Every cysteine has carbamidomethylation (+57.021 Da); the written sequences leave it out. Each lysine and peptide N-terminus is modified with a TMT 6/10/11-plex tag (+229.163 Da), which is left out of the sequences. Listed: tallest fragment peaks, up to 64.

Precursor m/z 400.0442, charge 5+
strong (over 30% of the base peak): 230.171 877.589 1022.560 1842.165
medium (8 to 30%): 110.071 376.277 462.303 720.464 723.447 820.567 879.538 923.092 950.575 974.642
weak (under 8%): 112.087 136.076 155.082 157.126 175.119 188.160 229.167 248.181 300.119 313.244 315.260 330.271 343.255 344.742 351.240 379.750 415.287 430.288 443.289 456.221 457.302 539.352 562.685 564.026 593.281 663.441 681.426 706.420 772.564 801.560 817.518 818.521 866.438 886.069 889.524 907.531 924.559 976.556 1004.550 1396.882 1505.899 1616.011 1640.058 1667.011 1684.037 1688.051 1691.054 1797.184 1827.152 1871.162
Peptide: LSHRPSDPGKSK [0.99]
Error: +0.6 ppm | Explained intensity: 60% | Cleavages seen: 8 of 11 | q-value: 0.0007 | Protein match: Chromodomain Y-like protein 2 (CDYL2, Q8N8U2) | Protein's organism: Homo sapiens | Measured neutral mass: 1995.185 Da
Peak assignments: 376.28 (y1); 820.57 (y3); 877.59 (y4); 974.64 (y5); 343.26 (b1); 430.29 (b2); 723.45 (b4); 907.53 (b6); 1022.56 (b7); 706.42 (b4-NH3); 889.52 (b6-H2O); 1004.55 (b7-H2O); 315.26 (a1); 539.35 (a3); 879.54 (a6); 155.08 (internal PG); 300.12 (internal PSD); 415.29 (internal GK); 456.22 (internal RPSD); 110.07 (immonium H); 112.09 (immonium R-NH3); 230.17 (cleaved tag)

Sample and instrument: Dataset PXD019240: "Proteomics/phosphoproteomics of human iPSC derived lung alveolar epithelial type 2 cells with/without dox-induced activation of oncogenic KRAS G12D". The sample is from Homo sapiens. Sample details: strain: iPSC line with NKX2-1 GFP and SFTPC tdTomato reporters; material: iPSC-derived alveolar epithelial type 2 cells; genotype: doxycycline-inducible KRAS G12D in AAVS1; extract: whole proteome; tmt mix: doxycycline vs vehicle. enzyme=trypsin. The mass spectrometer was Q Exactive HF-X. Processing: isotope clusters collapsed and converted to charge 1; other peaks left as measured.